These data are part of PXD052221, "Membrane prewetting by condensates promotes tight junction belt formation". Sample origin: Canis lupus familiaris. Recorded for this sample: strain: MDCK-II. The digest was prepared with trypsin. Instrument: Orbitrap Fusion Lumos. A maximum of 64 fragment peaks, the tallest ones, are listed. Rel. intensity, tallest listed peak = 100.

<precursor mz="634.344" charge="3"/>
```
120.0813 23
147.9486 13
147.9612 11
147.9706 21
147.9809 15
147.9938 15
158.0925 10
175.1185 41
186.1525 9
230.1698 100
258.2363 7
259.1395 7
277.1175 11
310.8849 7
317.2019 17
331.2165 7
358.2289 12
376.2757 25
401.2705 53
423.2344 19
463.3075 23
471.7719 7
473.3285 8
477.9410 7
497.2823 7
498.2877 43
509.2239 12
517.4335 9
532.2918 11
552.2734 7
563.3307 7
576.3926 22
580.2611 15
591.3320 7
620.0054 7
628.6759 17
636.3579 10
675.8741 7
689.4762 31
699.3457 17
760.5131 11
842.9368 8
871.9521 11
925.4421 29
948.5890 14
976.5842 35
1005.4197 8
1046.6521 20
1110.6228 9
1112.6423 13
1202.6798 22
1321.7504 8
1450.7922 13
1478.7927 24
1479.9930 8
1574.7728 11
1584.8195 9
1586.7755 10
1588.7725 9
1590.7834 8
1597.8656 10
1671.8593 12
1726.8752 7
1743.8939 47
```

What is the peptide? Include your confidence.
(tmt)-SGSASK(tmt)PEFEFTR
Assignment confidence: firm, 99%

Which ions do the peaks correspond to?
y1 175.1185, y3 423.2344, y4 552.2734, y5 699.3457, y7 925.4421, y12 1584.8195, b1 317.2019, b4 532.2918, b6 976.5842, b8 1202.6798, b10 1478.7927, y1-17 158.0925, y2-17 259.1395, a6 948.5890, a10 1450.7922, imm. F 120.0813, cleaved tag 230.1698

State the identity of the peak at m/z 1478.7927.
Peak m/z 1478.7927 -> b10: the first 10 residues (SGSASKPEFE), charge 1+.

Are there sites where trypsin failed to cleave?
The peptide contains none.

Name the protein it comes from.
SECIS binding protein 2 (SECISBP2, A0A8I3P6G5), residues 214 to 226 (not unique: other genes encoding it, 2).

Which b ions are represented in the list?
b1, b4, b6, b8 and b10.